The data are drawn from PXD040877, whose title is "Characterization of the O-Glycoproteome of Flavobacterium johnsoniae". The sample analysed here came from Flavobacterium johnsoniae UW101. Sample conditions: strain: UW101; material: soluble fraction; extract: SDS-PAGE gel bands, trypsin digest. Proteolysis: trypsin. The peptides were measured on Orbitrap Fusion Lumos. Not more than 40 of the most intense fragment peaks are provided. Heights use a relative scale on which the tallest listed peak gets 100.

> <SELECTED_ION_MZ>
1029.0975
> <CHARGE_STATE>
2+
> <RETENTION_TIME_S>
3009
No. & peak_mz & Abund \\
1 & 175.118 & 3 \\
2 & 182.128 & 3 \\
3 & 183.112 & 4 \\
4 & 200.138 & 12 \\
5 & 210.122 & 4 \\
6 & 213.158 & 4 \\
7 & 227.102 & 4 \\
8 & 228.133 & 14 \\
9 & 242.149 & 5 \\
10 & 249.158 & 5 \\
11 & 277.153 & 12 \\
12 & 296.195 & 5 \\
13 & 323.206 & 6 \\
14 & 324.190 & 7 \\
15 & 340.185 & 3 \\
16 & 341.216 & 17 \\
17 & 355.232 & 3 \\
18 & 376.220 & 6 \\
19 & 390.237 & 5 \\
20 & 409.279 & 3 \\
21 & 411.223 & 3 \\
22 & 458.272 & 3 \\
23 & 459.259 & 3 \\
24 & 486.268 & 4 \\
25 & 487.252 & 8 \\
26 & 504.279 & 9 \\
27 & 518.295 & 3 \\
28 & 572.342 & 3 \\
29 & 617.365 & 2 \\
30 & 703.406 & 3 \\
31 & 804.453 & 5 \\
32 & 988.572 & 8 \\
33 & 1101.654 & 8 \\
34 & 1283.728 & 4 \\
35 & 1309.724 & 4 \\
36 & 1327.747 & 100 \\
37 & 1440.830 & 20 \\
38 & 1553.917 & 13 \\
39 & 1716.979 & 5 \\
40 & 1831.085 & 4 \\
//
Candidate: QVLYLLPEIALTTQLVSR [0.99]
Modified residues: none | Formula: C95H161N23O27 | Theoretical neutral mass: 2056.1932 Da | Error: -6.2 ppm | Backbone bonds with an ion: 10 of 17 | Protein match: Replication restart protein PriA (priA, A5FE79) | Protein positions: 326-343 | Organism: Flavobacterium johnsoniae
Fragment assignments: 175.118 = y1; 703.406 = y6; 804.453 = y7; 988.572 = y9; 1101.654 = y10; 1327.747 = y12; 1440.830 = y13; 1553.917 = y14; 1716.979 = y15; 228.133 = b2; 341.216 = b3; 504.279 = b4; 617.365 = b5; 210.122 = b2-H2O; 323.206 = b3-H2O; 324.190 = b3-NH3; 486.268 = b4-H2O; 487.252 = b4-NH3; 200.138 = a2; 213.158 = internal VL; 227.102 = internal PE; 242.149 = internal QL; 249.158 = internal LY-CO; 277.153 = internal LY; 340.185 = internal LPE; 376.220 = internal VLY; 390.237 = internal LYL; 411.223 = internal PEIA